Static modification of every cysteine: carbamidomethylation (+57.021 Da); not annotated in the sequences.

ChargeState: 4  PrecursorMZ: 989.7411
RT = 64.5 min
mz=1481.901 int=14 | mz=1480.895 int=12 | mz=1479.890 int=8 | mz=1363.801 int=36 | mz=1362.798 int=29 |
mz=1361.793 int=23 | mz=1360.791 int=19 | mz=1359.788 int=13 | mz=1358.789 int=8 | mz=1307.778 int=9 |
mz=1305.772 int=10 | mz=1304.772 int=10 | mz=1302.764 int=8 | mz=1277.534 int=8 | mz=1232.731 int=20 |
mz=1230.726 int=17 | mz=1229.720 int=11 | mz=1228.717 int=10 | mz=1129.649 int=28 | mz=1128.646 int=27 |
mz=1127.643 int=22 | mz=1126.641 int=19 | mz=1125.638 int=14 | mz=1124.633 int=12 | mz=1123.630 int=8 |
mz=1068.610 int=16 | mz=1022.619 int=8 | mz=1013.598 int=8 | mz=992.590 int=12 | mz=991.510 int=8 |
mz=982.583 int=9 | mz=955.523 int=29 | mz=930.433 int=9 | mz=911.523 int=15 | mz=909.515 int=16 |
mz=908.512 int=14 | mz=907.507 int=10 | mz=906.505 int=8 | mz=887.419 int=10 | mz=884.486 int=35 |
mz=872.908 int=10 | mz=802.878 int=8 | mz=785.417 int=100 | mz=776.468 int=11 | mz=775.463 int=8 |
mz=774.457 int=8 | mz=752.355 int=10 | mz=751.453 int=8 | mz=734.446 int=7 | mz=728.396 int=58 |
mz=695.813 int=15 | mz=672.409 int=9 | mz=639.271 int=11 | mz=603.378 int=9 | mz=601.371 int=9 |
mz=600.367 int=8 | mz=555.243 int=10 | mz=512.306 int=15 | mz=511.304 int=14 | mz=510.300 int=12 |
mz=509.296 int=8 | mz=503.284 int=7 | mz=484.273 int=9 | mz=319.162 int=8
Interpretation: QCEAEETTASGIILTSASQEKPQEAEVIAVGPGGVVDGK - about even
Fragment ions:
* 319.162 = y3
* 728.396 = y8
* 785.417 = y9
* 884.486 = y10
* 955.523 = y11
* 1068.610 = y12
* 1277.534 = b12
* 555.243 = internal PQEAE

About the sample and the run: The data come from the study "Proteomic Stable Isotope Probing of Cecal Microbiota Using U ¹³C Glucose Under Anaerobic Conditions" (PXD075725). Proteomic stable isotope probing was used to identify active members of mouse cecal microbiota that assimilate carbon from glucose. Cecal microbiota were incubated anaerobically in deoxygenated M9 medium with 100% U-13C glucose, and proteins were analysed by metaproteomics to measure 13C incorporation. The sample: organism: mouse cecal microbiota; treatment: 100% U-13C glucose labelling; medium: deoxygenated M9 medium with 0.3 g/L sodium thioglycolate; setting: anaerobic incubation. The enzyme used for digestion was trypsin. MS instrument: Orbitrap Fusion Lumos | fragmentation: HCD.